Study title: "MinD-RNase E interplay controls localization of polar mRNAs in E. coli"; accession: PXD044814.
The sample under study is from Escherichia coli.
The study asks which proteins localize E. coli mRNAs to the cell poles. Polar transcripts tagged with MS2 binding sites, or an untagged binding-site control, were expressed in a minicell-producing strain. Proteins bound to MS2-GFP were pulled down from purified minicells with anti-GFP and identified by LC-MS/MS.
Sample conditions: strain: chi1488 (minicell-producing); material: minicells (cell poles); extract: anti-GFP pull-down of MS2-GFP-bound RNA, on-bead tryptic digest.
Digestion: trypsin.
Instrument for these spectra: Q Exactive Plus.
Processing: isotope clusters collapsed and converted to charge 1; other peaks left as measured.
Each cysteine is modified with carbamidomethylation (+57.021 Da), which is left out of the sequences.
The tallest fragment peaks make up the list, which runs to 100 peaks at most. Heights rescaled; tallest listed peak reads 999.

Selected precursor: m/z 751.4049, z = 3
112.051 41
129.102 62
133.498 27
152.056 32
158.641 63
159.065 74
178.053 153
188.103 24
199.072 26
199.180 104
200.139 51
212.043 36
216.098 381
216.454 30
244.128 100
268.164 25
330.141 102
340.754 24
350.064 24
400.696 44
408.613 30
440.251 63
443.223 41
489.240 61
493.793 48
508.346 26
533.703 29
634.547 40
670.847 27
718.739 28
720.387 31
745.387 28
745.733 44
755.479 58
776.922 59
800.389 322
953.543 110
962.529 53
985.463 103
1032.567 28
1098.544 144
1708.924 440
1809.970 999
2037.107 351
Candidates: {"NTNITGVIVNKLNAPVDEQGR": 0.99}
Modified residues: none | Molecular formula: C95H162N30O33 | Theoretical neutral mass: 2251.1921 Da | Precursor mass error: +0.4 ppm | Intensity explained: 71% | Bonds covered: 11 of 20 | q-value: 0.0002 | Protein match: Phosphate acetyltransferase (pta, P0A9M8) | Protein's organism: Escherichia coli | Observed mass: 2251.193 Da
Peak identities: 1809.97 -> y17; 1708.92 -> y16; 216.10 -> b2; 2037.11 -> y19; 800.39 -> y7; 1098.54 -> y10; 985.46 -> y9; 330.14 -> b3; 489.24 -> y4; 776.92 -> y14^2; 745.73 -> precursor-17^3; 400.70 -> y7^2; 443.22 -> b4; 720.39 -> y13^2; 745.39 -> precursor-18^3; 670.85 -> y12^2; 199.07 -> b2-17; 268.16 -> int APV; 188.10 -> a2